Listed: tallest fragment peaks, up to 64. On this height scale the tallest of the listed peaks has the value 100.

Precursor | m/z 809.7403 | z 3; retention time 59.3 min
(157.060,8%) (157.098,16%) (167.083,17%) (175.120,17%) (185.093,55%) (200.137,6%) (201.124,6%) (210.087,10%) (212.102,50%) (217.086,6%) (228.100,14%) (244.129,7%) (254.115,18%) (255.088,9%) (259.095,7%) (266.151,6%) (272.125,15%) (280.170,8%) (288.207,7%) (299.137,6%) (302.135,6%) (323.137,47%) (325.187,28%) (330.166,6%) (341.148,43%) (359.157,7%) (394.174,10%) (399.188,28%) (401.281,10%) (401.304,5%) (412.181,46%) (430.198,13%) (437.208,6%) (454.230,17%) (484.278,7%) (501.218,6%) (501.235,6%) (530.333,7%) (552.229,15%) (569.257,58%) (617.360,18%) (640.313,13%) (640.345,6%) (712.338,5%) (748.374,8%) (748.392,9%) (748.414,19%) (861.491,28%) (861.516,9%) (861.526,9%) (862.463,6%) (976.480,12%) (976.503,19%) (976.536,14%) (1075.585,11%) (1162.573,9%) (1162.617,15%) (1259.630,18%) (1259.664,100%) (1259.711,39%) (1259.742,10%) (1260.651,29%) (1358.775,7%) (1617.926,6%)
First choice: (ac)-AASSAAPNLEDVPSVDLMSELLR
Estimated confidence: 99%
Formula: C103H171N27O38S | Precursor mass error: -0.3 ppm | Cleavages seen: 17 of 22
Peak labels:
157.098 → a(2)
167.083 → b(2)-18
175.120 → y(1)
185.093 → b(2)
212.102 → int. PN
244.129 → a(3)
254.115 → b(3)-18
272.125 → b(3)
288.207 → y(2)
302.135 → int. SVD
325.187 → int. PNL
330.166 → int. SEL
341.148 → b(4)-18
359.157 → b(4)
399.188 → int. DVPS
401.281 → y(3)
412.181 → b(5)-18
430.198 → b(5)
454.230 → int. PNLE
501.235 → b(6)
530.333 → y(4)
569.257 → int. PNLED
617.360 → y(5)
712.338 → b(8)
748.392 → y(6)
861.491 → y(7)
976.503 → y(8)
1075.585 → y(9)
1162.617 → y(10)
1259.664 → y(11)

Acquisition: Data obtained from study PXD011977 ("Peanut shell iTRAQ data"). The specimen is from Arachis hypogaea. Sample details: run type: fraction series; material: shell; extract: high-pH reversed-phase peptide fraction; itraq channels: mixed treatment conditions. Digested with trypsin. Mass spectrometer: TripleTOF 5600.